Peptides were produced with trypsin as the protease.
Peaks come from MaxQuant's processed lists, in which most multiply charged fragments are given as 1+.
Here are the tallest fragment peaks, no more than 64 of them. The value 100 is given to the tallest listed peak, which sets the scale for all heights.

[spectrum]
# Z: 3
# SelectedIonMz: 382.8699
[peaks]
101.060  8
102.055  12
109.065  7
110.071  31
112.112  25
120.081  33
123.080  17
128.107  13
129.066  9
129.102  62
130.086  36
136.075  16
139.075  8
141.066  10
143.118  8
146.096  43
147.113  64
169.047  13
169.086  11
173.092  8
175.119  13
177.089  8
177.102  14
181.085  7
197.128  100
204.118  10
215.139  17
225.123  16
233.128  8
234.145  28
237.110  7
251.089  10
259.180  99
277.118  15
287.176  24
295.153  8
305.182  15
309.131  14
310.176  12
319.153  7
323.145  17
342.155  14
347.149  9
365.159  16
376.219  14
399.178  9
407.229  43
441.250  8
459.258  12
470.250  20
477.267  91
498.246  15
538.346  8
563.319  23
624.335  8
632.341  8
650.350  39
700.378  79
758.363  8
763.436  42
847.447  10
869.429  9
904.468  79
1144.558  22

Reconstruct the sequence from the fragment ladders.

Precursor: m/z 382.8699; charge: 3+; neutral mass: 1145.588 Da.

y series, read from the C-terminus, beginning at water plus a proton (19.018):
y1 147.113: +128.095 = K
y2 310.176: +163.063 = Y
y3 407.229: +97.053 = P
y 563.319: +156.090 = possibly R, or G + V (order not shown)
y 700.378: +137.059 = H
y 847.447: +147.069 = F
y 904.468: +57.021 = G
The last y ion falls 242.13 short of MH+, which corresponds to possibly E + L/I, or K + N (order not shown)

Result: <gap 242.13>GFH<gap 156.090>PYK, incomplete where a mass is shown.

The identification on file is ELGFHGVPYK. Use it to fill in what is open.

242.13: EL, 242.127 by calculation
156.090: GV, 156.090 by calculation
Total: 1145.587 Da calculated, 1145.588 Da from the precursor.

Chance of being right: 99%
Peak annotations: [(102.055, "a1"), (110.071, "immonium H"), (120.081, "immonium F"), (129.102, "y1-H2O"), (130.086, "y1-NH3"), (136.075, "immonium Y"), (147.113, "y1"), (204.118, "y3++"), (215.139, "a2"), (225.123, "b2-H2O"), (310.176, "y2"), (342.155, "internal GFH"), (399.178, "internal GFHG"), (407.229, "y3"), (563.319, "y5"), (700.378, "y6"), (847.447, "y7"), (904.468, "y8")]